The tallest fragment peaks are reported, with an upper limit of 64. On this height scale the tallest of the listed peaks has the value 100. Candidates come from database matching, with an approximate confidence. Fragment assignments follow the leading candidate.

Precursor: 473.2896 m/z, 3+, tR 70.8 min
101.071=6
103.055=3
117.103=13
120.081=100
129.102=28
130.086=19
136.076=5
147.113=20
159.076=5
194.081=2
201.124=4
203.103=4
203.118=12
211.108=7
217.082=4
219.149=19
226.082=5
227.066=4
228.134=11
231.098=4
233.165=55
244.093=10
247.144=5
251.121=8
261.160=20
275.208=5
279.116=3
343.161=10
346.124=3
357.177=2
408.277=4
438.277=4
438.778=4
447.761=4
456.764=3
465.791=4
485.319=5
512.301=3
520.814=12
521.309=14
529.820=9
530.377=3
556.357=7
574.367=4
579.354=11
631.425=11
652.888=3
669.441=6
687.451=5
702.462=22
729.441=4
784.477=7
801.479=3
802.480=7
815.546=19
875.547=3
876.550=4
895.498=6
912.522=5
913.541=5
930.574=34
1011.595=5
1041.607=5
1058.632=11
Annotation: 147.113 [y(1)], 275.208 [y(2)], 530.377 [y(4)], 631.425 [y(5)], 702.462 [y(6)], 815.546 [y(7)], 408.277 [y(7)++], 930.574 [y(8)], 465.791 [y(8)++], 1058.632 [y(9)], 529.820 [y(9)++], 579.354 [y(10)++], 652.888 [y(11)++], 261.160 [b(2)], 129.102 [y(1)-H2O], 130.086 [y(1)-NH3], 913.541 [y(8)-NH3], 1041.607 [y(9)-NH3], 520.814 [y(9)-H2O++], 521.309 [y(9)-NH3++], 233.165 [a(2)], 219.149 [int. FV-CO], 228.134 [int. VQ], 244.093 [int. QD], 247.144 [int. FV], 343.161 [int. VQD], 357.177 [int. QDL], 485.319 [int. TRVK], 101.071 [imm. Q], 120.081 [imm. F]
Likeliest peptide: LFVQDLATRVKK, confident
Modified residues: none
Theoretical neutral mass: 1416.8453 Da
Precursor mass error: +1.2 ppm
Share of listed intensity explained: 74%
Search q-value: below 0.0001
Protein match: Kinesin-1 heavy chain (Kif5b, Q61768)
Position in protein: 802-813
Precursor neutral mass: 1416.847 Da
Residues whose order the peaks leave open: R9-V10

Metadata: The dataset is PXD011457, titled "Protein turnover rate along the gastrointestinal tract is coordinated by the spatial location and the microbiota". Origin (species): Mus musculus. Experimental condition: fraction: SAX fraction pH 11. The proteins underwent trypsin digestion. Fragmentation used: HCD.